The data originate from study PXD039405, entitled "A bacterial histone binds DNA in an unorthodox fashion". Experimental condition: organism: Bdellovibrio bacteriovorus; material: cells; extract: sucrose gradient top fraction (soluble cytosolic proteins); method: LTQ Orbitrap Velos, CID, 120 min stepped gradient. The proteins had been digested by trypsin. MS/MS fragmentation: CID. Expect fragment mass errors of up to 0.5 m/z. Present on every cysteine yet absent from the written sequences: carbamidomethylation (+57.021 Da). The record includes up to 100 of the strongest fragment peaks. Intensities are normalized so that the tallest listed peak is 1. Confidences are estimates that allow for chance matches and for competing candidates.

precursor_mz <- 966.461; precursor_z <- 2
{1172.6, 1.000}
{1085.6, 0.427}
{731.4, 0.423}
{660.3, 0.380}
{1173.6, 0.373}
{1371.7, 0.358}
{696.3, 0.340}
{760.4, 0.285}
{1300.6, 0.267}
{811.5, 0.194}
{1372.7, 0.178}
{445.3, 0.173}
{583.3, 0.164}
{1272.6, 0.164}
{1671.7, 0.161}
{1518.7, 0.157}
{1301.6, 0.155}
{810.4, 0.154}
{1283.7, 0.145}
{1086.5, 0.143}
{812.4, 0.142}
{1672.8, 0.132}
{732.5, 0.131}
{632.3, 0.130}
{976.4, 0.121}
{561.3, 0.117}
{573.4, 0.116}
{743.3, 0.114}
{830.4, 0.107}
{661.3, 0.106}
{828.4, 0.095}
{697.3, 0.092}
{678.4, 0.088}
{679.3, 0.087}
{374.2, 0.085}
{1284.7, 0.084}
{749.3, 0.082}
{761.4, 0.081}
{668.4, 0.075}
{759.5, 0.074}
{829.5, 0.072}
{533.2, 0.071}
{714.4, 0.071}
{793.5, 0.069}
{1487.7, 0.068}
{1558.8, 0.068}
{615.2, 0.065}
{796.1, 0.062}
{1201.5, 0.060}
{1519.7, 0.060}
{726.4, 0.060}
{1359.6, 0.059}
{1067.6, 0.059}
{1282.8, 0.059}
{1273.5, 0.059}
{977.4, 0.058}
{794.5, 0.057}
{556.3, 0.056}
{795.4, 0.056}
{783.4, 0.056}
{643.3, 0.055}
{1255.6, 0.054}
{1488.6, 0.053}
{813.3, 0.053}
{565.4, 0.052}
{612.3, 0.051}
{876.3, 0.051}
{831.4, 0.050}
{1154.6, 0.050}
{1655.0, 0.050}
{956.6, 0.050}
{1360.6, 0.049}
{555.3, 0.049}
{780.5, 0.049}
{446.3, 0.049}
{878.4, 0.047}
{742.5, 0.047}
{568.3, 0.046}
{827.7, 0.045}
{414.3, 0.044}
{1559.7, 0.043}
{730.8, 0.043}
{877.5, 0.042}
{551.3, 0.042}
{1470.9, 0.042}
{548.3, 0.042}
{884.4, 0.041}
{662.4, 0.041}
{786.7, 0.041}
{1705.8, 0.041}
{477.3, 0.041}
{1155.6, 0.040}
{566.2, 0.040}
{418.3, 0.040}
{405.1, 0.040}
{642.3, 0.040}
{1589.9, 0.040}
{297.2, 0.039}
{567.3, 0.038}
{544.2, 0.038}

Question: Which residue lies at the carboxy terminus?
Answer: Lysine, K.

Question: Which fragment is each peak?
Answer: y3 +INK 374.2 | y4 +A 445.3 | y5 +Q 573.4 | y6 +S 660.3 | y7 +A 731.4 | y9 +PQ 956.6 | y10 +E 1085.6 | y11 +S 1172.6 | y12 +Q 1300.6 | y13 +A 1371.7 | y14 +M[Oxidation] 1518.7 | y15 +A 1589.9 | b4 414.3 | b5 +M[Oxidation] 561.3 | b6 +A 632.3 | b7 +Q 760.4 | b9 +SE 976.4 | b11 +PQ 1201.5 | b12 +A 1272.6 | b13 +S 1359.6 | b14 +Q 1487.7 | b15 +A 1558.8 | b16 +I 1671.7 | y5-H2O 555.3 | y5-NH3 556.3 | y6-NH3 643.3 | y7-NH3 714.4 | y10-H2O 1067.6 | y11-H2O 1154.6 | y12-NH3 1283.7 | b5-NH3 544.2 | b6-NH3 615.2 | b7-H2O 742.5 | b7-NH3 743.3 | b8-NH3 830.4 | b12-NH3 1255.6 | a5 533.2 | y4 isotope 446.3 | y6 isotope 661.3 | y7 isotope 732.5 | b7 isotope 761.4 | b8-NH3 isotope 831.4 | b9 isotope 977.4 | y10 isotope 1086.5 | y11 isotope 1173.6 | b12 isotope 1273.5 | y12-NH3 isotope 1284.7 | y12 isotope 1301.6 | b13 isotope 1360.6 | y13 isotope 1372.7 | b14 isotope 1488.6 | y14 isotope 1519.7 | b15 isotope 1559.7 | b16 isotope 1672.8

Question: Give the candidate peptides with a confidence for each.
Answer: NIDAM[Oxidation]AQSEPQASQAINK, very strong, 99%

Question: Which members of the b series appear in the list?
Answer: b4, b5, b6, b7, b9, b11, b12, b13, b14, b15 and b16.

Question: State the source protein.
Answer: Myristoyl transferase (B9G79_05555, A0A1Z3N6P3, Bdellovibrio bacteriovorus), residues 194 to 211.